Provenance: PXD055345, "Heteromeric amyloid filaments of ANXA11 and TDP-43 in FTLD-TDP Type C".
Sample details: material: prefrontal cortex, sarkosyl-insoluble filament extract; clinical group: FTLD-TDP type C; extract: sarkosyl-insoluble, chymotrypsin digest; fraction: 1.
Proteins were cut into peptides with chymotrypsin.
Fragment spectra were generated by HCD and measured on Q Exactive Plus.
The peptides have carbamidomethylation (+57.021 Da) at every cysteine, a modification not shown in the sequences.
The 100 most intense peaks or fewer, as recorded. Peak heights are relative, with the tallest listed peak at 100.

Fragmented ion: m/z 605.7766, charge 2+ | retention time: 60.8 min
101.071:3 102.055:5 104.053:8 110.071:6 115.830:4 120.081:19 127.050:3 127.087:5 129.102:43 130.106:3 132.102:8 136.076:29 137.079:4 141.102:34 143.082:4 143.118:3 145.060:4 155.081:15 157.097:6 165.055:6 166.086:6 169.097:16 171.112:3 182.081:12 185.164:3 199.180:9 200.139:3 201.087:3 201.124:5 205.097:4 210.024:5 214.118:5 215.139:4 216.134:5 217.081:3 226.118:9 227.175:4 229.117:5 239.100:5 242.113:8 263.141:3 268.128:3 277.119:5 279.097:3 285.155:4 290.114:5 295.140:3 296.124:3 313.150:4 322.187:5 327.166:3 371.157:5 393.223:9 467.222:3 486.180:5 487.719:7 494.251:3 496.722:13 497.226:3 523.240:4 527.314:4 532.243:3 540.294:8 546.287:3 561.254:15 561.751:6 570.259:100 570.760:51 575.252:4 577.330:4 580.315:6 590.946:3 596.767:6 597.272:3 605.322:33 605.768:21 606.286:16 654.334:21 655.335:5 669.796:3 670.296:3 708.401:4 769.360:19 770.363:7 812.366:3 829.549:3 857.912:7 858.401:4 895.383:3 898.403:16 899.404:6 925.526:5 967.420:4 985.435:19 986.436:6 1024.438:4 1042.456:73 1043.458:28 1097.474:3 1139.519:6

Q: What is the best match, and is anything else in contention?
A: APGSEDNFARF
Probability correct: 99%
Runners-up: none found

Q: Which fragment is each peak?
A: E immonium (102.055); F immonium (120.081); int GS-H2O (127.050); int PG-CO (127.087); a2 (141.102); int GS (145.060); int PG (155.081); y1 (166.086); b2 (169.097); int SE (217.081); b3 (226.118); int PGS (242.113); a4 (285.155); b4-H2O (295.140); b4 (313.150); y2 (322.187); int PGSE (371.157); y3 (393.223); int PGSED (486.180); b10++ (523.240); y4 (540.294); y10-H2O++ (561.254); y10-H2O++ iso1 (561.751); y10++ (570.259); y10++ iso1 (570.760); parent-H2O++ (596.767); parent-H2O++ iso1 (597.272); y5 (654.334); y5 iso1 (655.335); y6 (769.360); y6 iso1 (770.363); y7 (898.403); y7 iso1 (899.404); y8-H2O (967.420); y8 (985.435); y8 iso1 (986.436); y9-H2O (1024.438); y9 (1042.456); y9 iso1 (1043.458); y10 (1139.519)

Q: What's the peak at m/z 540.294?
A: What appears at m/z 540.294 is y4, namely the last 4 residues (FARF), charge 1+.

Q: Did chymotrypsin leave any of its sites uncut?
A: The peptide has 1, after F8.

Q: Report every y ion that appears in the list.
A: y1, y2, y3, y4, y5, y6, y7, y8, y9 and y10.

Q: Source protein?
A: AP-2 complex subunit alpha-2 (AP2A2, O94973), residues 699 to 709.